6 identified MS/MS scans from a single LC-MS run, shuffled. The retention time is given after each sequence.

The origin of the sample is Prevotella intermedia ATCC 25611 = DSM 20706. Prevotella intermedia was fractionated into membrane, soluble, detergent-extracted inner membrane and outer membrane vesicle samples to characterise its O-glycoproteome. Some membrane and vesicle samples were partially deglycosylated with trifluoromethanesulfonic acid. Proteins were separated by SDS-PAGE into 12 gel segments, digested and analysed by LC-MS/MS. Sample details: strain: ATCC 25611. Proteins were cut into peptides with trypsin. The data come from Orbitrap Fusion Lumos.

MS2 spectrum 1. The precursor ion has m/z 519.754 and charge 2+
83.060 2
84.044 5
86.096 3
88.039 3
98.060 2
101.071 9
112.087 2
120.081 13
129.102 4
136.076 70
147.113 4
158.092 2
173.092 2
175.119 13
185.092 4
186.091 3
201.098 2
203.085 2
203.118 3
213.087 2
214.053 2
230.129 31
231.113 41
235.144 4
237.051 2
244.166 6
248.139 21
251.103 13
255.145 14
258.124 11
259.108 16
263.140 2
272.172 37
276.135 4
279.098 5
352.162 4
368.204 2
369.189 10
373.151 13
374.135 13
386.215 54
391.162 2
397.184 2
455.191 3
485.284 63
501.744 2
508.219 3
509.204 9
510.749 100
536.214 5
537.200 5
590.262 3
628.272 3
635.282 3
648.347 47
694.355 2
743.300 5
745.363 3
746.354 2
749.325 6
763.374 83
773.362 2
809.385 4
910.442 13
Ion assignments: 175.119 is y1; 272.172 is y2; 386.215 is y3; 485.284 is y4; 648.347 is y5; 763.374 is y6; 910.442 is y7; 276.135 is b2; 391.162 is b3; 158.092 is y1-17; 255.145 is y2-17; 368.204 is y3-18; 369.189 is y3-17; 745.363 is y6-18; 746.354 is y6-17; 258.124 is b2-18; 259.108 is b2-17; 373.151 is b3-18; 374.135 is b3-17; 536.214 is b4-18; 537.200 is b4-17; 635.282 is b5-18; 749.325 is b6-18; 101.071 is a1; 248.139 is a2; 510.749 is prec-18(2+); 235.144 is int YV-28; 251.103 is int DY-28; 263.140 is int YV; 279.098 is int DY; 84.044 is immonium Q-17; 88.039 is immonium D; 112.087 is immonium R-17; 120.081 is immonium F; 136.076 is immonium Y
Proposed sequence: QFDYVNPR
Probability: 99%
RT (min): 27.9

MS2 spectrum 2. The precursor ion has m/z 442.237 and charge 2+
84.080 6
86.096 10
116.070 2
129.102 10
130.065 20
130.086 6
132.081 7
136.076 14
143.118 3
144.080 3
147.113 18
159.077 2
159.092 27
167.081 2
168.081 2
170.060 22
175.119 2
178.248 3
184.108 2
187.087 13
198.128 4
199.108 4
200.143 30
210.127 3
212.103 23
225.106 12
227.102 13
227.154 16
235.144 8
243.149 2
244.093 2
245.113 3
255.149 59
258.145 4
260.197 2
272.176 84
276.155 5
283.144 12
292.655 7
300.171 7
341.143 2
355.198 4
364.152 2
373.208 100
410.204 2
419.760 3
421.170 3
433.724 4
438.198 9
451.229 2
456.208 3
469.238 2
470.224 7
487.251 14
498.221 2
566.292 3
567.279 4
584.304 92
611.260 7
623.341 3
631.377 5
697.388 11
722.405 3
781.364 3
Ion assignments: 147.113 is y1; 276.155 is y2; 373.208 is y3; 487.251 is y4; 584.304 is y5; 292.655 is y5(2+); 697.388 is y6; 300.171 is b2; 129.102 is y1-18; 130.086 is y1-17; 258.145 is y2-18; 355.198 is y3-18; 469.238 is y4-18; 470.224 is y4-17; 566.292 is y5-18; 567.279 is y5-17; 272.176 is a2; 433.724 is prec-17(2+); 184.108 is int PN-28; 199.108 is int PE-28; 212.103 is int PN; 227.102 is int PE; 341.143 is int NPE; 438.198 is int PNPE; 84.080 is immonium K-17; 86.096 is immonium L/I; 159.092 is immonium W
Proposed sequence: WLPNPEK
Probability: 99%
RT (min): 27.4

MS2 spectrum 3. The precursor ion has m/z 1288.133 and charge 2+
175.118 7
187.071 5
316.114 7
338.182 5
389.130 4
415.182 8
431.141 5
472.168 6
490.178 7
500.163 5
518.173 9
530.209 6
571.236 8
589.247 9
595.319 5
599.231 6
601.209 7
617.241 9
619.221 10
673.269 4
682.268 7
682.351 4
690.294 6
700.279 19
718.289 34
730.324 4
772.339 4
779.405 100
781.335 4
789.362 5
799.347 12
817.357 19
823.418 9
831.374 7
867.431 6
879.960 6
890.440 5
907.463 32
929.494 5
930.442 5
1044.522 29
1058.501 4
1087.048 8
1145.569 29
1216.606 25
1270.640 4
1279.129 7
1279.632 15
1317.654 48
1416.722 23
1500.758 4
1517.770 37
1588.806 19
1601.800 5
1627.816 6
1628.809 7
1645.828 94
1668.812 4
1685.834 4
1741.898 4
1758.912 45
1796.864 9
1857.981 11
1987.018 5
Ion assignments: 175.118 is y1; 338.182 is y2; 595.319 is y5; 682.351 is y6; 779.405 is y7; 907.463 is y8; 1044.522 is y9; 1145.569 is y10; 1216.606 is y11; 1317.654 is y12; 1416.722 is y13; 1517.770 is y14; 1588.806 is y15; 1645.828 is y16; 823.418 is y16(2+); 1758.912 is y17; 879.960 is y17(2+); 1857.981 is y18; 929.494 is y18(2+); 1987.018 is y19; 1087.048 is y21(2+); 589.247 is b6; 718.289 is b7; 817.357 is b8; 930.442 is b9; 1058.501 is b11; 1668.812 is b17; 1796.864 is b18; 890.440 is y8-17; 1627.816 is y16-18; 1628.809 is y16-17; 1741.898 is y17-17; 571.236 is b6-18; 700.279 is b7-18; 799.347 is b8-18; 690.294 is a7; 789.362 is a8; 1279.129 is prec-18(2+); 1279.632 is prec-17(2+); 187.071 is int GE; 316.114 is int GEE; 389.130 is int SDGE; 415.182 is int GEEV; 431.141 is int DGEE
Proposed sequence: VTSDGEEVIGATVTATHQPSGTVYR
Probability: 99%
RT (min): 34.7

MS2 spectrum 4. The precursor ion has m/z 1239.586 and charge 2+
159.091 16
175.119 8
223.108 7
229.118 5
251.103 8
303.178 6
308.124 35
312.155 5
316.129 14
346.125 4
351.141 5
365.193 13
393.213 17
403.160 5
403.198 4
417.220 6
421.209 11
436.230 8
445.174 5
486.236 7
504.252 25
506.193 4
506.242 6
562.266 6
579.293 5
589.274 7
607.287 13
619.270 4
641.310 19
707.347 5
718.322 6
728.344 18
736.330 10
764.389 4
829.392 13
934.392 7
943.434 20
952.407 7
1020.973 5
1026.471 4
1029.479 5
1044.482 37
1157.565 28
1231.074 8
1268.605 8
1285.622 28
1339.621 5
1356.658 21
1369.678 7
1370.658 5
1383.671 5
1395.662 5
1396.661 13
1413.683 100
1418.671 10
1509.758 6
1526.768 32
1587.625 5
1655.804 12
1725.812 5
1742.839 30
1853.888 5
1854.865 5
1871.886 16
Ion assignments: 175.119 is y1; 303.178 is y2; 417.220 is y3; 504.252 is y4; 641.310 is y5; 728.344 is y6; 829.392 is y7; 943.434 is y8; 1044.482 is y9; 1157.565 is y10; 1285.622 is y11; 1356.658 is y12; 1413.683 is y13; 707.347 is y13(2+); 1526.768 is y14; 1655.804 is y15; 1742.839 is y16; 1871.886 is y17; 1029.479 is y18(2+); 251.103 is b2; 308.124 is b3; 421.209 is b4; 607.287 is b5; 736.330 is b6; 952.407 is b8; 1026.471 is y9-18; 1268.605 is y11-17; 1395.662 is y13-18; 1396.661 is y13-17; 1725.812 is y16-17; 1853.888 is y17-18; 1854.865 is y17-17; 1020.973 is y18-17(2+); 403.198 is b4-18; 589.274 is b5-18; 718.322 is b6-18; 934.392 is b8-18; 223.108 is a2; 393.213 is a4; 579.293 is a5; 1231.074 is prec-17(2+); 316.129 is int WE; 346.125 is int ESE; 403.160 is int WES; 486.236 is int GLWE; 159.091 is immonium W
Proposed sequence: SYGLWESEIGAQLTNTSHSNQR
Probability: 99%
RT (min): 40.6

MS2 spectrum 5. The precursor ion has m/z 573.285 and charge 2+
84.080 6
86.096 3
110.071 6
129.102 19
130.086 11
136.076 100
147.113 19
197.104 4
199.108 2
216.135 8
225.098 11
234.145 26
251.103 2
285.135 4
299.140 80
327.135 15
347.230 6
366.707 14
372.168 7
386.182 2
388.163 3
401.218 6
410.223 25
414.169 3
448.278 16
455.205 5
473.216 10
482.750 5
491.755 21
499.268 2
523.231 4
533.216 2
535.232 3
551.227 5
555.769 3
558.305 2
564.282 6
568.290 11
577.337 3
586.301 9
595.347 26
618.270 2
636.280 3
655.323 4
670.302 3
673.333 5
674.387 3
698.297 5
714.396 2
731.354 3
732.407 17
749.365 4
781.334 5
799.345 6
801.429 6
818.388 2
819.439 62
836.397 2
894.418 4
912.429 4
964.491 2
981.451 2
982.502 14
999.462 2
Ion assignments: 147.113 is y1; 234.145 is y2; 347.230 is y3; 448.278 is y4; 595.347 is y5; 732.407 is y6; 366.707 is y6(2+); 819.439 is y7; 410.223 is y7(2+); 982.502 is y8; 491.755 is y8(2+); 327.135 is b2; 414.169 is b3; 551.227 is b4; 698.297 is b5; 799.345 is b6; 912.429 is b7; 999.462 is b8; 129.102 is y1-18; 130.086 is y1-17; 216.135 is y2-18; 577.337 is y5-18; 714.396 is y6-18; 801.429 is y7-18; 401.218 is y7-18(2+); 964.491 is y8-18; 482.750 is y8-18(2+); 533.216 is b4-18; 781.334 is b6-18; 894.418 is b7-18; 981.451 is b8-18; 299.140 is a2; 523.231 is a4; 670.302 is a5; 564.282 is prec-18(2+); 197.104 is int SH-28; 225.098 is int SH; 251.103 is int YS; 285.135 is int HF; 372.168 is int SHF; 386.182 is int HFT; 388.163 is int YSH; 473.216 is int SHFT; 499.268 is int HFTL; 535.232 is int YSHF; 84.080 is immonium K-17; 86.096 is immonium L/I; 110.071 is immonium H; 136.076 is immonium Y
Proposed sequence: YYSHFTLSK
Probability: 99%
RT (min): 25.8

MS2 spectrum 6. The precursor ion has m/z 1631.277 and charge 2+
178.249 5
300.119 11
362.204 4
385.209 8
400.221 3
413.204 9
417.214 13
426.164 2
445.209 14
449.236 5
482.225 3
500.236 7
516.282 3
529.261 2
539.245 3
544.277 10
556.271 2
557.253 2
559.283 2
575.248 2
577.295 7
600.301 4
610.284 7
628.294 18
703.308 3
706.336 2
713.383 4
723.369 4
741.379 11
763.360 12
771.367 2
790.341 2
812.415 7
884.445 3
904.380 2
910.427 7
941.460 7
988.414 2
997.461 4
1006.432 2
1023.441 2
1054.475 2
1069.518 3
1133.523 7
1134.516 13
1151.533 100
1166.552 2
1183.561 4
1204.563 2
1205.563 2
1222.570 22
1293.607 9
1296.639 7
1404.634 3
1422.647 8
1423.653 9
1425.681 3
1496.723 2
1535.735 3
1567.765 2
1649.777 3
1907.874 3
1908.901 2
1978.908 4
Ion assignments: 362.204 is y3; 449.236 is y4; 577.295 is y5; 706.336 is y6; 763.360 is y7; 910.427 is y8; 997.461 is y9; 1054.475 is y10; 1151.533 is y11; 1222.570 is y12; 1293.607 is y13; 1422.647 is y14; 1535.735 is y15; 1649.777 is y16; 445.209 is b4; 544.277 is b5; 559.283 is y5-18; 1133.523 is y11-18; 1134.516 is y11-17; 1204.563 is y12-18; 1404.634 is y14-18; 417.214 is a4; 516.282 is a5; 300.119 is int PSD; 385.209 is int ALAE; 413.204 is int PSDI; 500.236 is int PSDIS; 557.253 is int PSDISG; 575.248 is int PGSFGE; 1205.563 is y12-18 iso1; 1423.653 is y14 iso1
Proposed sequence: [-17.0265]-QYGLVPSDISGALAEQNIEAAPGSFGEQSNTK
Probability: 99%
RT (min): 58.9